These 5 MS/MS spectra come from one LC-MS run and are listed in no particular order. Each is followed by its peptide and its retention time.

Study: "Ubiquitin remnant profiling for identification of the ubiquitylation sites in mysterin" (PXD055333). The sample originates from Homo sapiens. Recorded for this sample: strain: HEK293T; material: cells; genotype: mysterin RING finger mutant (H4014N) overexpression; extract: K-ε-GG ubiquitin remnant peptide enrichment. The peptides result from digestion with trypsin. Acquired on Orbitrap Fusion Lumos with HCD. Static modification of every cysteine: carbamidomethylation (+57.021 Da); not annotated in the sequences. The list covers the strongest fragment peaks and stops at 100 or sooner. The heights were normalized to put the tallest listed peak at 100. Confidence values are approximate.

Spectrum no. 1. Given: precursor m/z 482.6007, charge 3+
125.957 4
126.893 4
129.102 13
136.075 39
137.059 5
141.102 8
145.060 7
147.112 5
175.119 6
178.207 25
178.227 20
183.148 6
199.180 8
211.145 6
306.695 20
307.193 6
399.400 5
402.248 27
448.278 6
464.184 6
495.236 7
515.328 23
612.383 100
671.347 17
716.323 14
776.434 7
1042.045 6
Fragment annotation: Imm-Y = 136.075; b2 = 145.060; y1 = 175.119; internal-PL-CO = 183.148; internal-PL = 211.145; y5 2+ = 306.695; y3 = 402.248; y4 = 515.328; y5 = 612.383; b6 = 671.347
Sequence: SGQGK(gg)VYPLINR, 0.99
Retention time: 48.8 min

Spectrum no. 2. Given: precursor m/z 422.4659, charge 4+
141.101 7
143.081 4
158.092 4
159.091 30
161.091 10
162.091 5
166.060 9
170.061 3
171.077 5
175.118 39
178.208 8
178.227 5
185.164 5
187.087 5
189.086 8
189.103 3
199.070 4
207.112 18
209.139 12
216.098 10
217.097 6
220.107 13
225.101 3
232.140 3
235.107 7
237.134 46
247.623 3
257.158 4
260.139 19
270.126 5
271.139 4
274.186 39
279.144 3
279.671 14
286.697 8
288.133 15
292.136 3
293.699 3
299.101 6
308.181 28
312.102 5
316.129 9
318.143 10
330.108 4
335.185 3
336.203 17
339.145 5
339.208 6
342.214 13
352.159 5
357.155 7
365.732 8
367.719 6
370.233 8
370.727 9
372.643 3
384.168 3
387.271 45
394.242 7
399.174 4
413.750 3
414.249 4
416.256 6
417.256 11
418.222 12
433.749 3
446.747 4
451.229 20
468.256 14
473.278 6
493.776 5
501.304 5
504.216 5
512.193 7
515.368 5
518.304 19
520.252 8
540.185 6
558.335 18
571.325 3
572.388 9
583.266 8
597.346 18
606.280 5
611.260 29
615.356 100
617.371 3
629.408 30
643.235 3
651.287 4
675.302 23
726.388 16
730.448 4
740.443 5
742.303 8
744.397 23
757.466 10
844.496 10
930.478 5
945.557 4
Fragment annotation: y1-NH3 = 158.092; y1 = 175.118; a2 = 209.139; b2 = 237.134; y2-NH3 = 257.158; y2 = 274.186; b3 = 336.203; internal-HVD = 352.159; y5-NH3 2+ = 370.727; y3 = 387.271; y6-H2O 2+ = 413.750; b4 = 451.229; y7 2+ = 473.278; internal-HVDC = 512.193; a5 = 583.266; b5 = 611.260; y4 = 629.408; y5-NH3 = 740.443; b6 = 742.303; y5 = 757.466; y6 = 844.496; y7 = 945.557
Sequence: VHVDCMTSQK(gg)LVR, 0.99
Retention time: 47.0 min

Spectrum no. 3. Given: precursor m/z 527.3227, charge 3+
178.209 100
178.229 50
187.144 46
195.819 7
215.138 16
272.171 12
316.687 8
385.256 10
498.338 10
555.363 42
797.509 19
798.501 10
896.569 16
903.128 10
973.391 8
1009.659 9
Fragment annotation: a2 = 187.144; b2 = 215.138; y2 = 272.171; y3 = 385.256; y4 = 498.338; y5 = 555.363; y6 = 797.509; y7 = 896.569; y8 = 1009.659
Sequence: TLINELVK(gg)GILPR, 0.99
Retention time: 89.7 min

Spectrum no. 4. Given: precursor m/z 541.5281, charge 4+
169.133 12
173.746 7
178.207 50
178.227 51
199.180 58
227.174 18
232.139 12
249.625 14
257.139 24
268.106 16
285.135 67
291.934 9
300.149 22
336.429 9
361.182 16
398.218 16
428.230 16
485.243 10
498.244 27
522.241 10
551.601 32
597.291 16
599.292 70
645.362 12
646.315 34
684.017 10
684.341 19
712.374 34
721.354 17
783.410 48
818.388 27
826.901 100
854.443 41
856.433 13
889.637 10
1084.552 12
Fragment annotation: a2 = 199.180; b2 = 227.174; y2 = 232.139; y4 2+ = 249.625; internal-FH-CO = 257.139; internal-FH = 285.135; y5 2+ = 300.149; y3 = 361.182; internal-LFH = 398.218; y4 = 498.244; y14 3+ = 551.601; y15 3+ = 597.291; y5 = 599.292; y16 3+ = 646.315; y17 3+ = 684.017; y6 = 712.374; y12 2+ = 721.354; y7 = 783.410; y14-NH3 2+ = 818.388; y14 2+ = 826.901; y8 = 854.443
Sequence: LLFHPNCGQK(gg)AAITHEGR, 0.99
Retention time: 47.3 min

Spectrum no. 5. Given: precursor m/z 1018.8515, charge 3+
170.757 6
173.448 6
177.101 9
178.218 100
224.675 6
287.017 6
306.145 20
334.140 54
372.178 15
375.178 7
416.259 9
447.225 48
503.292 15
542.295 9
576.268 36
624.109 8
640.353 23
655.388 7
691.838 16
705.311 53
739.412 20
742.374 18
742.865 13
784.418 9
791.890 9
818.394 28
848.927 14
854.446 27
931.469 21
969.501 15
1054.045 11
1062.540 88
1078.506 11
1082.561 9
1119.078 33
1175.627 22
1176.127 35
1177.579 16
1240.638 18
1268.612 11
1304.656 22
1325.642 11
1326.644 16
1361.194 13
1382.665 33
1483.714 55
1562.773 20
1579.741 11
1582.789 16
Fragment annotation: a3 = 306.145; b3 = 334.140; internal-LEE = 372.178; y4 = 416.259; b4 = 447.225; y5 = 503.292; internal-LGEK(gg) = 542.295; b5 = 576.268; y6 = 640.353; y14 2+ = 691.838; b6 = 705.311; y7 = 739.412; y15 2+ = 742.374; y16 2+ = 791.890; b7 = 818.394; y8 = 854.446; b8 = 931.469; y18 2+ = 969.501; y20 2+ = 1062.540; y10 = 1082.561; y21 2+ = 1119.078; y22 2+ = 1175.627; y22 2+ isotope = 1176.127; y12 = 1268.612; y24 2+ = 1304.656; y13 = 1325.642; y13 isotope = 1326.644; y25 2+ = 1361.194; y14 = 1382.665; y15 = 1483.714; y16 = 1582.789
Sequence: (ac)-SGFLEELLGEK(gg)LVTGGGEEVDVHSLGAR, 0.99
Retention time: 104.8 min